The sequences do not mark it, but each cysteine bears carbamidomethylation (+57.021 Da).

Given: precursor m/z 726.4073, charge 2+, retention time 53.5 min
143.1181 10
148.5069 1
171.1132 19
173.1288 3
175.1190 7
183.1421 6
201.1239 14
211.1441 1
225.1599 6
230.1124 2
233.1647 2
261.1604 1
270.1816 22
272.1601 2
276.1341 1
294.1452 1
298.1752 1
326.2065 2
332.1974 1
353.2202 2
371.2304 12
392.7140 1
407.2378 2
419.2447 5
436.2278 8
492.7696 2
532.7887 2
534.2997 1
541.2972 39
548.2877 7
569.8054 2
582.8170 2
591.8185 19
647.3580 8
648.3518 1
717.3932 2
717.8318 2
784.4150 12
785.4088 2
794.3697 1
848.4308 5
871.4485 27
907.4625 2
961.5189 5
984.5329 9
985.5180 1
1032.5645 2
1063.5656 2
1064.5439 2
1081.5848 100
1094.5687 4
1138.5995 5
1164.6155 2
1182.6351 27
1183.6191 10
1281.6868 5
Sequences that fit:
  GLVTPLSHVEMIR (prob. 0.99)
Mods: none
Formula: C64H110N18O18S
Theoretical neutral mass: 1450.7966 Da
Precursor error: +2.4 ppm
Matched intensity: 82%
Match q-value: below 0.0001
Observed mass: 1450.800 Da
Residues the ladder does not order: G1-L2
Fragment assignments: 143.12: a2, 171.11: b2, 173.13: int VT-CO, 175.12: y1, 201.12: int VT, 211.14: int PL, 270.18: b3, 298.18: int VTP, 353.22: b4-H2O, 371.23: b4, 392.71: y6++, 419.24: y3, 436.23: y7++, 492.77: y8++, 532.79: y9-NH3++, 541.30: y9++, 548.29: y4, 591.82: y10++, 647.36: y5, 784.42: y6, 871.45: y7, 984.53: y8, 1063.57: y9-H2O, 1081.58: y9, 1164.62: b11, 1182.64: y10

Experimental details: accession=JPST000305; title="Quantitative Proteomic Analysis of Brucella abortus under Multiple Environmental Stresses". Species of origin: Brucella abortus. Cells were washed, sonicated in lysis buffer, then proteins were reduced, alkylated and trypsin-digested in solution. Nano-LC C18, 195 min gradient, Q Exactive HF, data-dependent top-15 HCD, label-free quantification with Proteome Discoverer/SEQUEST. Sample details: strain: 104-M; material: cells. The protease used was trypsin.